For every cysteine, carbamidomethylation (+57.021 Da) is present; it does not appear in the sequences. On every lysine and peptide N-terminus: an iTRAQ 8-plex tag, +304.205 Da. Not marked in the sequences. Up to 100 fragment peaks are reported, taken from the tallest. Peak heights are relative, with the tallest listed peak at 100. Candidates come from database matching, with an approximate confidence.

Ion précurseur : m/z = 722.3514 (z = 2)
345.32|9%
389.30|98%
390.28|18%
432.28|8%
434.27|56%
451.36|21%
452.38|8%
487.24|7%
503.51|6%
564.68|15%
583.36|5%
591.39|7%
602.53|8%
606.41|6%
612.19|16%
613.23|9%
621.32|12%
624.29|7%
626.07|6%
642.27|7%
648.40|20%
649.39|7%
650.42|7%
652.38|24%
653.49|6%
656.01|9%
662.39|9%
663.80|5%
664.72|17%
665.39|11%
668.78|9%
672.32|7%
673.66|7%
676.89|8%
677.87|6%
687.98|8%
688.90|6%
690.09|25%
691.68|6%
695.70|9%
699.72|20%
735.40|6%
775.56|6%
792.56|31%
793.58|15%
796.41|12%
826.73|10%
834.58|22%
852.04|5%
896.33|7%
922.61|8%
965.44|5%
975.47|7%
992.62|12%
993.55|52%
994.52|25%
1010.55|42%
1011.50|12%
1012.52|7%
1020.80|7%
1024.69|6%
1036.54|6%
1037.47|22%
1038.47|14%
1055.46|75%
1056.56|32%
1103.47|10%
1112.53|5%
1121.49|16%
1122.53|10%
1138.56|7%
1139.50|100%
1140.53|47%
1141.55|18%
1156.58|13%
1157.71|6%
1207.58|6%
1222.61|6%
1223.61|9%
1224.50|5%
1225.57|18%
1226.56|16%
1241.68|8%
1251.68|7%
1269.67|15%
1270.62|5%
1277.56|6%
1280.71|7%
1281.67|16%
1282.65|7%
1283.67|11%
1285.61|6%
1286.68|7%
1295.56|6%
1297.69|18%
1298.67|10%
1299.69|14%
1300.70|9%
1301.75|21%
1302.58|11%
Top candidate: EW(diox)GSGSDTLR
Posterior probability: 0.90
Modifications: dioxidation on W2
Molecular formula: C53[13C]7H94N17[15N]O23
Monoisotopic mass: 1442.6944 Da
Precursor error: -4.3 ppm
Explained intensity: 39%
Bond coverage: 8 of 9
Observed mass: 1442.688 Da
Stretches of unproven order: S6-D7
Matched peaks: {"389.30": "y3", "390.28": "y3 iso1", "434.27": "b1", "487.24": "y4-NH3", "591.39": "y5", "624.29": "a2", "648.40": "y6", "649.39": "y6 iso1", "652.38": "b2", "653.49": "b2 iso1", "735.40": "y7", "792.56": "y8", "793.58": "y8 iso1", "796.41": "b4", "1010.55": "y9", "1011.50": "y9 iso1", "1037.47": "b7-H2O", "1038.47": "b7-H2O iso1", "1055.46": "b7", "1056.56": "b7 iso1", "1138.56": "b8-H2O", "1156.58": "b8", "1157.71": "b8 iso1", "1241.68": "a9", "1251.68": "b9-H2O", "1269.67": "b9", "1270.62": "b9 iso1"}

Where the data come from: The material is from Rattus rattus. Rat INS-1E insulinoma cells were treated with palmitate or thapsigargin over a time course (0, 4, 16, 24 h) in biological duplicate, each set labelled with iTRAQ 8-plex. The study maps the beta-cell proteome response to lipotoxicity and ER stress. Recorded for this sample: material: INS-1E insulinoma cells; strain: INS-1E. The proteins underwent trypsin digestion. Instrument = LTQ Orbitrap Velos; fragmentation = CID. Fragment m/z values are accurate only to about 0.5.